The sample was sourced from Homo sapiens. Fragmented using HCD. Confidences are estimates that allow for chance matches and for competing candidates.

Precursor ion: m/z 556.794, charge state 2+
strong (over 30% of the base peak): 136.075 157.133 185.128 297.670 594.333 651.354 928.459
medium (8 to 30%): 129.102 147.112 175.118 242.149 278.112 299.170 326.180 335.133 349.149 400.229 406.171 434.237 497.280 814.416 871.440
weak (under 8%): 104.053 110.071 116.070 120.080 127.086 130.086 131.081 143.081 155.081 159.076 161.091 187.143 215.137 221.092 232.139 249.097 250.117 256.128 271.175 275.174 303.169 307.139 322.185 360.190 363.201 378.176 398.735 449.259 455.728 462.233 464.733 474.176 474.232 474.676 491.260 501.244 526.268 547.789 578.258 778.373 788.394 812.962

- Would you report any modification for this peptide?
  No reportable modification.

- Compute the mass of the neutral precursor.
  It is 1111.573 Da, since (m/z − 1.00728) × 2 gives that value.

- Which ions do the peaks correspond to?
  157.13 [a2]; 651.35 [y7]; 928.46 [y10]; 594.33 [y6]; 136.08 [Y immonium]; 185.13 [b2]; 297.67 [y6^2+]; 497.28 [y5]; 434.24 [a5]; 814.42 [y8]; 299.17 [b4]; 278.11 [internal GGY]; 242.15 [b3]; 175.12 [y1]; 400.23 [y4]; 871.44 [y9]; 335.13 [internal GGYG]; 326.18 [y7^2+]; 232.14 [y2]; 547.79 [prec-H2O^2+]; 464.73 [y10^2+]; 271.18 [a4]; 127.09 [internal GP-CO]; 363.20 [internal PPPA]; 155.08 [internal GP]; 221.09 [internal GY]; 501.24 [b6-H2O]; 462.23 [b5]

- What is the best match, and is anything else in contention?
  AIGGYGPPPAGR
Confidence: 0.99

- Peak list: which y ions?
  y1, y2, y4, y5, y6, y7, y8, y9 and y10.

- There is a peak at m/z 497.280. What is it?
  m/z 497.280 is due to y5, that is, the last 5 residues (PPAGR), charge 1+.